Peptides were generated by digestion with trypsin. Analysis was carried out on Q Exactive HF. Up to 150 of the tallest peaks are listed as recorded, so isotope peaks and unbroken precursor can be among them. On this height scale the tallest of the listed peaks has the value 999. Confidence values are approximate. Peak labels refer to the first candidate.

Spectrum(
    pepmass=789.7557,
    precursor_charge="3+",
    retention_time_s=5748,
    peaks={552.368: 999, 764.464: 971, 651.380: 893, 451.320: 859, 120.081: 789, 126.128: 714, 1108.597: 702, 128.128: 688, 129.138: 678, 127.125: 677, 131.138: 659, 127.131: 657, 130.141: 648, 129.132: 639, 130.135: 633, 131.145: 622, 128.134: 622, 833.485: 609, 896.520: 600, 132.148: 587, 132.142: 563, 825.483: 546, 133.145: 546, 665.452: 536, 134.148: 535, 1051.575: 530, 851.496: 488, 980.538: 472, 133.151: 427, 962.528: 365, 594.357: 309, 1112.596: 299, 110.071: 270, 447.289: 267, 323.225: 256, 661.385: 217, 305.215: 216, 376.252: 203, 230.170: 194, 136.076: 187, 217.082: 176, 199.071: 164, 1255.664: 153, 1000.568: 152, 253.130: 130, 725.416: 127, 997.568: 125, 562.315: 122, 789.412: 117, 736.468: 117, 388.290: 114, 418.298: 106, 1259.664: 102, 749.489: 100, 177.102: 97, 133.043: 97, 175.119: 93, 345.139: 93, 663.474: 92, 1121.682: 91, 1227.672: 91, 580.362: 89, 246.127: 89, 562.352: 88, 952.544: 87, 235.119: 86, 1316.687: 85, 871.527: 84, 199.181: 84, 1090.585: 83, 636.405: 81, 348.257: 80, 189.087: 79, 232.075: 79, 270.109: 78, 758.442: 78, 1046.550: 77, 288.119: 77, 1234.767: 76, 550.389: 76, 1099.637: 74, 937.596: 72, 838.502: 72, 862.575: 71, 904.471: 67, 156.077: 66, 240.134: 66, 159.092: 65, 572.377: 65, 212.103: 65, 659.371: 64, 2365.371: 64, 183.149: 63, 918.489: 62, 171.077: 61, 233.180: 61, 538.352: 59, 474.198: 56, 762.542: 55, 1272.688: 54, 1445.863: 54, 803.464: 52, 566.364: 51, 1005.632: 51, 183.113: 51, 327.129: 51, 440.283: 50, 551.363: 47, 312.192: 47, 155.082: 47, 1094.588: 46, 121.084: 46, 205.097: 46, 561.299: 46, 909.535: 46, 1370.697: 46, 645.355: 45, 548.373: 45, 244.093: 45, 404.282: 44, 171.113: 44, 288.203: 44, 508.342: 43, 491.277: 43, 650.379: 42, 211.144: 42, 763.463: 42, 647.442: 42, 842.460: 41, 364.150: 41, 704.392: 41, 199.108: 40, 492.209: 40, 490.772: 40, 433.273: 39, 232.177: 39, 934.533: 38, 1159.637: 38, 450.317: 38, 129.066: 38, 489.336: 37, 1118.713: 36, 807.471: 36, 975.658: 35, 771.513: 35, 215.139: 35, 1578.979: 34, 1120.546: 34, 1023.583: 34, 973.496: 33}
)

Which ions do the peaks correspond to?
y1 +K[TMTpro] = 451.320, y2 +T = 552.368, y3 +L = 665.452, y4 +C[Carbamidomethyl] = 825.483, y5 +A = 896.520, y6 +T = 997.568, y7 +N[Deamidated] = 1112.596, y8 +F = 1259.664, y9 +G = 1316.687, b1 +[TMTpro]-A = 376.252, b2 +A = 447.289, b3 +F = 594.357, b4 +G = 651.380, b5 +L = 764.464, b6 +S = 851.496, b7 +E = 980.538, b8 +A = 1051.575, b9 +G = 1108.597, b10 +F = 1255.664, b11 +N[Deamidated] = 1370.697, y3-H2O = 647.442, y4-H2O = 807.471, y6-NH3++ = 490.772, y7-H2O = 1094.588, b6-H2O = 833.485, b7-H2O = 962.528, b9-H2O = 1090.585, a1 = 348.257, a3 = 566.364, a5 = 736.468, a7 = 952.544, a8 = 1023.583, a10 = 1227.672, internal AG = 129.066, internal GL = 171.113, internal FG-CO = 177.102, internal SE-CO = 189.087, internal SE-H2O = 199.071, internal FG = 205.097, internal LT = 215.139, internal SE = 217.082, internal AC[Carbamidomethyl] = 232.075, internal SEA-H2O = 270.109, internal SEA = 288.119, internal SEAG = 345.139, internal FN[Deamidated]T = 364.150, immonium F = 120.081, immonium C(cam) = 133.043, cleaved tag = 305.215, reporter = 126.128, reporter = 127.125, reporter = 127.131, reporter = 128.128, reporter = 128.134, reporter = 129.132, reporter = 129.138, reporter = 130.135, reporter = 130.141, reporter = 131.138, reporter = 131.145, reporter = 132.142, reporter = 132.148, reporter = 133.145, reporter = 133.151, reporter = 134.148, immonium F isotope = 121.084, y6-NH3++ isotope = 491.277

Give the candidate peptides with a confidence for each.
* [TMTpro]-AAFGLSEAGFN[Deamidated]TAC[Carbamidomethyl]LTK[TMTpro]: 0.99